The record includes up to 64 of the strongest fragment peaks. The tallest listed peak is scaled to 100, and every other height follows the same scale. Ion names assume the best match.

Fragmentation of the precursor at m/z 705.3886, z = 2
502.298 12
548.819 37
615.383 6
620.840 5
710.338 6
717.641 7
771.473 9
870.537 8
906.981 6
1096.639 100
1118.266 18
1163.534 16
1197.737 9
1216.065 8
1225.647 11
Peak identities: 502.298 is y4, 548.819 is y9++, 615.383 is y5, 771.473 is y6, 870.537 is y7, 1096.639 is y9
Assignment: SPEPEVK[Formyl]ILVDR [40%] / something unlisted [60%]
Precursor neutral mass: 1408.763 Da

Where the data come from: organism=Arabidopsis thaliana. The sample: strain: Col-0; time: 2.5 weeks growth; medium: soil, 16 hour photoperiod. Enzymatic digestion was performed using trypsin. Tandem mass spectra were obtained on Q Exactive.